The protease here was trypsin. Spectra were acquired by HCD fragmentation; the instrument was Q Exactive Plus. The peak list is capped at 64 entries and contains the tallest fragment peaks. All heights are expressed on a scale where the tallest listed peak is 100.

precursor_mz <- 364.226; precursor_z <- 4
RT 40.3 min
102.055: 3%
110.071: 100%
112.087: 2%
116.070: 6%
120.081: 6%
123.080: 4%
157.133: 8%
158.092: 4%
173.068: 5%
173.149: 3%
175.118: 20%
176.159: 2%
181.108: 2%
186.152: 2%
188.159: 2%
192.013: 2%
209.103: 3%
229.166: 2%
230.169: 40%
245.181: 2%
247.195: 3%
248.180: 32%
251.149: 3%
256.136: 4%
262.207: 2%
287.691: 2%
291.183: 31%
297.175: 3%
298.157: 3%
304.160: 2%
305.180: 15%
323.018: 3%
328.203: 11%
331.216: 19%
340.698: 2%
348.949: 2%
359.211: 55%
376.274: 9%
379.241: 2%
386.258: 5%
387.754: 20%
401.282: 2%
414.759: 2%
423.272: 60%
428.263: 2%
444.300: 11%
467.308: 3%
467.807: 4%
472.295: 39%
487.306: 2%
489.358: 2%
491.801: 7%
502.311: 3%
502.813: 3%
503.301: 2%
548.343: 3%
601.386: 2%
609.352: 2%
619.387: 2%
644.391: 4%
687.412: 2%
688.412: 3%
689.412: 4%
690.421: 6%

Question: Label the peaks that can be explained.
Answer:
- y1 +R, 175.118
- y2 +E, 304.160
- y3++ +K(+229.16), 331.216
- y4++ +I, 387.754
- y5++ +A, 423.272
- y6++ +H, 491.801
- y6+++, 328.203
- y7++ +L, 548.343
- b1 +(+229.16)-E, 359.211
- b2 +L, 472.295
- b3 +H, 609.352
- b3++, 305.180
- b4++ +A, 340.698
- y1-NH3, 158.092
- y3-NH3, 644.391
- y4-NH3++, 379.241
- y5-NH3++, 414.759
- a2, 444.300
- int. HA-CO, 181.108
- int. HA, 209.103
- int. LH, 251.149
- int. K(+229.16)E, 487.306
- imm(E), 102.055
- imm(H), 110.071
- imm(R-NH3), 112.087
- whole tag, 230.169

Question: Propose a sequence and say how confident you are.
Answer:
  (+229.16)-ELHAIK(+229.16)ER, 99%

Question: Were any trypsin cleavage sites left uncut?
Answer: After K6; 1 in total.

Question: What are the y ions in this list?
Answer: y1, y2, y3, y4, y5, y6 and y7.

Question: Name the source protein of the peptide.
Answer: Probable ATP-dependent RNA helicase DDX23 (Ddx23, D3Z0M9), residues 245 to 252.

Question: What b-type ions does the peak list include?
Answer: b1, b2, b3 and b4.